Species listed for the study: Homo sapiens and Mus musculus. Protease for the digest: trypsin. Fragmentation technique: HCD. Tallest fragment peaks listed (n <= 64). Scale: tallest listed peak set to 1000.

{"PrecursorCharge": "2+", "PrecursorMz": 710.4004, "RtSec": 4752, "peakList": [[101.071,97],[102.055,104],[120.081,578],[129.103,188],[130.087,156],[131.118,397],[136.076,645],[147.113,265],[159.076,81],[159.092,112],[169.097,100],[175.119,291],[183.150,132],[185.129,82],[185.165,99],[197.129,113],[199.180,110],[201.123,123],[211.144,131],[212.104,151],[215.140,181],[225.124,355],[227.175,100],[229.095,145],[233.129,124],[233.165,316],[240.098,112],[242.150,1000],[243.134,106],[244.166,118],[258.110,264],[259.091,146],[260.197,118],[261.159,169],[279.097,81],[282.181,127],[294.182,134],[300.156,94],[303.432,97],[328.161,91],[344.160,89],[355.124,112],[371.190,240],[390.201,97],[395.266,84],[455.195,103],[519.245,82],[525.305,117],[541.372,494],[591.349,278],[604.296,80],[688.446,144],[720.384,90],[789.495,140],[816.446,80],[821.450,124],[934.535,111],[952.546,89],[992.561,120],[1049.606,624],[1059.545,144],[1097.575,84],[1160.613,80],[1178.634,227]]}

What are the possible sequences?
IQEPYTFPAILK
Assignment confidence: 99%

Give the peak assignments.
101.071 = immonium Q | 102.055 = immonium E | 120.081 = immonium F | 129.103 = y1-H2O | 130.087 = y1-NH3 | 136.076 = immonium Y | 147.113 = y1 | 169.097 = internal PA | 185.129 = internal AI | 199.180 = internal IL-CO | 225.124 = b2-NH3 | 227.175 = internal IL | 240.098 = internal QE-H2O | 242.150 = b2 | 258.110 = internal QE | 260.197 = y2 | 282.181 = internal PAI | 371.190 = b3 | 395.266 = internal PAIL | 525.305 = y9++ | 541.372 = y5 | 688.446 = y6 | 789.495 = y7 | 934.535 = y8-H2O | 952.546 = y8 | 1049.606 = y9 | 1160.613 = b10 | 1178.634 = y10

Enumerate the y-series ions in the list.
y1, y2, y5, y6, y7, y8, y9 and y10.

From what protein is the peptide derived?
N-acetylglucosamine-6-sulfatase (Gns, Q8BFR4, Mus musculus), residues 118 to 129.